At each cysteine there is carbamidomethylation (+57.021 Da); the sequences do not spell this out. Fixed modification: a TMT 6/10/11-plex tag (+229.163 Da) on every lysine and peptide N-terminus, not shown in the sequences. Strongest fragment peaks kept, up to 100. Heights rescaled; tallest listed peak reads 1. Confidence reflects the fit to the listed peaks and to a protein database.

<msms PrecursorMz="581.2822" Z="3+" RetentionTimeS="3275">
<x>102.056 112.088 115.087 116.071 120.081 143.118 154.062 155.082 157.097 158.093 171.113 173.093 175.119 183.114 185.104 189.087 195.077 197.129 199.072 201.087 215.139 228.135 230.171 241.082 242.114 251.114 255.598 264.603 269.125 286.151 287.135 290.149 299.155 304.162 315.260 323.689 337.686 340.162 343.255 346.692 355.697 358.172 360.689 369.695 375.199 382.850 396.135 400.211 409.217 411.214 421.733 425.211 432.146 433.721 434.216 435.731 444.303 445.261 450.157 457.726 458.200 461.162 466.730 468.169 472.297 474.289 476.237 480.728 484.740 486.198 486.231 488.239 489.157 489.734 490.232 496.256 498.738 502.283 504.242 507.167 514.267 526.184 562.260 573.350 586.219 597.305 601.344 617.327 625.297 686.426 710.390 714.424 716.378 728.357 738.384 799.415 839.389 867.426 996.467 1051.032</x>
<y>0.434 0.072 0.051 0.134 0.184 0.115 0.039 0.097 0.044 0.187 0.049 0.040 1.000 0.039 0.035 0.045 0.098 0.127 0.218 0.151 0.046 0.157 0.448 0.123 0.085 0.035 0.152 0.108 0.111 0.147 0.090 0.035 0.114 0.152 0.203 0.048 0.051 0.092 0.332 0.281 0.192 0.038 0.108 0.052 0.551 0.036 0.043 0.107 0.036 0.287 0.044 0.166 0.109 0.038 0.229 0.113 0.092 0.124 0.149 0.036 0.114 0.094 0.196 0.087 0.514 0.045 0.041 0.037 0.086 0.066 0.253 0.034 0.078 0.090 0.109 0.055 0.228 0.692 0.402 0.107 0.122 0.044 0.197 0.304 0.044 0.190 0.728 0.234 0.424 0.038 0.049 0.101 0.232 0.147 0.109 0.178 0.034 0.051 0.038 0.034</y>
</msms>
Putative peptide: IEELEEEIEAER + an aluminium ion in place of three protons (+23.958 Da) (site open)
Match probability: 45%
Alternative assignments: IEELEEELEAER + an aluminium ion in place of three protons (+23.958 Da) (site open) (prob. 45%)
Mass alone cannot separate the I and L versions.
Measured neutral mass: 1740.825 Da
Marked peaks, taking the likeliest candidate: 175.119 [y1], 304.162 [y2], 375.199 [y3], 504.242 [y4], 617.327 [y5], 343.255 [b1], 472.297 [b2], 625.297 [b3], 738.384 [b4], 867.426 [b5], 996.467 [b6], 158.093 [y1-NH3], 286.151 [y2-H2O], 287.135 [y2-NH3], 358.172 [y3-NH3], 486.231 [y4-H2O], 728.357 [y6-H2O], 315.260 [a1], 444.303 [a2], 597.305 [a3], 710.390 [a4], 396.135 [internal EE[+23.9581]L], 102.056 [immonium E], 112.088 [immonium R-NH3], 230.171 [whole tag]

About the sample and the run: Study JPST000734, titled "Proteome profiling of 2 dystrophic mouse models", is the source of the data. Sample organism: Mus musculus. Conditions of this sample: strain: C57BL/6 background; material: tibialis anterior muscle; health: mixed: healthy and Duchenne muscular dystrophy models; time: 80 weeks of age; multiplexed genotypes: wild type, mdx, mdx52 (3 mice each); fraction: IEF fraction 04. Cleavage enzyme: trypsin. Spectra were recorded on Q Exactive using HCD fragmentation.